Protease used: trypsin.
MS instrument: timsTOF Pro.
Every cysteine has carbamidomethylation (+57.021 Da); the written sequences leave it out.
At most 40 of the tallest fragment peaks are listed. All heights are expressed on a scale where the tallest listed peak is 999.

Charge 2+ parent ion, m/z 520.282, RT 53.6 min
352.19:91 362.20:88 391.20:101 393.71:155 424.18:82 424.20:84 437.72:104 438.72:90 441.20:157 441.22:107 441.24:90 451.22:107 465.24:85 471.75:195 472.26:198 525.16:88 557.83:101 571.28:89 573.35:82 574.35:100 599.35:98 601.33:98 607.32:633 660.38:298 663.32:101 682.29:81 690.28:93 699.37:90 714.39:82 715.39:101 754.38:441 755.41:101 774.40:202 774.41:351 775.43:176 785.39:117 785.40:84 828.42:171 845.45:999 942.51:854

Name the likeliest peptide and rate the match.
PPANSVLWR (secure)

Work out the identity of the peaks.
845.45 y(7) | 942.51 y(8) | 774.41 y(6) | 660.38 y(5) | 472.26 y(8)^2 M+1 | 471.75 y(8)^2 | 828.42 y(7)-NH3 | 573.35 y(4)

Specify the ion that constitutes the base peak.
m/z 845.45 is due to y(7), that is, the last 7 residues (ANSVLWR), charge 1+.

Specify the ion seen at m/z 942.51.
The peak at m/z 942.51 belongs to y(8), i.e. the last 8 residues (PANSVLWR), charge 1+.